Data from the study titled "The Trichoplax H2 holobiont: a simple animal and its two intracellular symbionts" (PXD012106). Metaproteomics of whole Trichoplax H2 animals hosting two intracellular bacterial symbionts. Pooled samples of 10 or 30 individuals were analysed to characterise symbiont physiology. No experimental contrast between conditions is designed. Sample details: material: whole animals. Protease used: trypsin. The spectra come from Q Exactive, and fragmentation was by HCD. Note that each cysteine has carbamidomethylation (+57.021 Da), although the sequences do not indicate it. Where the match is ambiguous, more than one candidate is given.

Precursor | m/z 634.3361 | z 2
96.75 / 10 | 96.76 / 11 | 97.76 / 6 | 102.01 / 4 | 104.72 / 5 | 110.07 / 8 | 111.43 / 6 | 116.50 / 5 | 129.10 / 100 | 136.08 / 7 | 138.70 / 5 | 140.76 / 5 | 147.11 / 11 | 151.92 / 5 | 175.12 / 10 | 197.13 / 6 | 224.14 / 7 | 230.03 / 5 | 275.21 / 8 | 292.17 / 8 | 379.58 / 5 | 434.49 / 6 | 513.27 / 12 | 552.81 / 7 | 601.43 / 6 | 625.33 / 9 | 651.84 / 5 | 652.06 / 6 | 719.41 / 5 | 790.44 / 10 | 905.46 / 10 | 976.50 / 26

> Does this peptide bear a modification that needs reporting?
No.

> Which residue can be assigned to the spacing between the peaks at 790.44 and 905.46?
Observed 115.02, residue mass 115.03, matched to aspartate (D).

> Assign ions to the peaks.
y1	175.12
y6	719.41
y7	790.44
y8	905.46
y9	976.50
y10^2+	552.81
b2	292.17
parent-18^2+	625.33
imm. Y	136.08

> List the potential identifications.
YKADAVSTEKR (99%)